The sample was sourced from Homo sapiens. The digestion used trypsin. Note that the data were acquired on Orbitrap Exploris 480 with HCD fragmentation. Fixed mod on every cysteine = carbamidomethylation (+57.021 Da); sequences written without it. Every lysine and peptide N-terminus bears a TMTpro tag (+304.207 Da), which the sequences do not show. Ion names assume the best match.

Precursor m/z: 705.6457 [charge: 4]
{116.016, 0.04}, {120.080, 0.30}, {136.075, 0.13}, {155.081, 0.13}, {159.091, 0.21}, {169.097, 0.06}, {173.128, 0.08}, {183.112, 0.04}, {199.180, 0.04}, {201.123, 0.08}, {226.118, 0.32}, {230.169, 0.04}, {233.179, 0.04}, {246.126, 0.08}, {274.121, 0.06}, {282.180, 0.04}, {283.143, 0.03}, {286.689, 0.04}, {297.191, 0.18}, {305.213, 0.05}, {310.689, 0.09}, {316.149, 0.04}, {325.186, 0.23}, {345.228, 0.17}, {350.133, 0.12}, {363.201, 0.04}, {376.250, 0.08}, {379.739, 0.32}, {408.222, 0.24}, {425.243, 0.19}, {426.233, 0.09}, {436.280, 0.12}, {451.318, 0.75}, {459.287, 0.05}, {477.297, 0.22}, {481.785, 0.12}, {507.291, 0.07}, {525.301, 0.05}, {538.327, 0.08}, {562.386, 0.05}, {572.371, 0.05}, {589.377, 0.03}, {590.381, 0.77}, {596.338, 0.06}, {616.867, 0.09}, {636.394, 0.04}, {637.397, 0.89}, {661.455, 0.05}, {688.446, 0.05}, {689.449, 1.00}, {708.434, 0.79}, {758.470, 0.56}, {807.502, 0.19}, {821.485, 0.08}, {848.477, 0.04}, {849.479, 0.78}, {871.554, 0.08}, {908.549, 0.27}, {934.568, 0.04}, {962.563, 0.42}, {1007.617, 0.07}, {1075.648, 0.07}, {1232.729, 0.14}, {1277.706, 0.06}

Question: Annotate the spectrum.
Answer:
y1 +K 451.318
y2 +W 637.397
y3 +A 708.434
y4 +V 807.502
y5 +T 908.549
y6 +V 1007.617
y9 +PGA 1232.729
y9++ 616.867
b1 +A 376.250
b2 +T 477.297
b3 +L 590.381
b4 +V 689.449
b5 +C 849.479
b6 +L 962.563
b7 +I 1075.648
b9 +SD 1277.706
y2-NH3++ 310.689
b2-H2O 459.287
b3-H2O 572.371
a3 562.386
a4 661.455
a5 821.485
a6 934.568
internal PG 155.081
internal IS-CO 173.128
internal IS-H2O 183.112
internal IS 201.123
internal PGA 226.118
internal CL-CO 246.126
internal CL 274.121
internal ISD 316.149
internal PGAV 325.186
internal SDF 350.133
internal PGAVT 426.233
internal PGAVTV 525.301
imm. F 120.080
imm. Y 136.075
imm. W 159.091
whole tag 305.213

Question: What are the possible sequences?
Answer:
1. ATLVCLISDFYPGAVTVAWK (99%)